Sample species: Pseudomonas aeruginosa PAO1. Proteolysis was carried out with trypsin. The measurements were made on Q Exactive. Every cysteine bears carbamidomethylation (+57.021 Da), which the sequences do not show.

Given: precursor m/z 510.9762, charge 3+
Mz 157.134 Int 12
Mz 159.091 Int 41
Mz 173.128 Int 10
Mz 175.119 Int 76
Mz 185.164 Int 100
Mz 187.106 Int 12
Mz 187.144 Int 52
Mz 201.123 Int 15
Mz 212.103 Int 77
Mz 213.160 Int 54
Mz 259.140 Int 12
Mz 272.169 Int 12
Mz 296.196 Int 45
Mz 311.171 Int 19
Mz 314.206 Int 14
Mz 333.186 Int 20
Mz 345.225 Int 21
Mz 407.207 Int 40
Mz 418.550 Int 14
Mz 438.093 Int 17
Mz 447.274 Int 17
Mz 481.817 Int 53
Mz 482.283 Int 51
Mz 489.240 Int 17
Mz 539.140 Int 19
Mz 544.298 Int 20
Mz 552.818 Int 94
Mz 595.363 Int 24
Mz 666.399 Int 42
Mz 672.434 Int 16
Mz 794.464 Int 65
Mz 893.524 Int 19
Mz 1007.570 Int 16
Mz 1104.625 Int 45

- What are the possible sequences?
  IVTIPNVQAIHGLR
Estimated confidence: almost certain, 99%

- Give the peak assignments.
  [(173.13, "internal VT-CO"), (175.12, "y(1)"), (185.16, "a(2)"), (201.12, "internal VT"), (212.10, "internal PN"), (213.16, "b(2)"), (296.20, "b(3)-H2O"), (311.17, "internal PNV"), (314.21, "b(3)"), (345.23, "y(3)"), (447.27, "y(8)²⁺"), (482.28, "y(4)"), (544.30, "y(10)-NH3²⁺"), (552.82, "y(10)²⁺"), (595.36, "y(5)"), (666.40, "y(6)"), (794.46, "y(7)"), (893.52, "y(8)"), (1007.57, "y(9)"), (1104.63, "y(10)")]

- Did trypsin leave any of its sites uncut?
  Count: 0.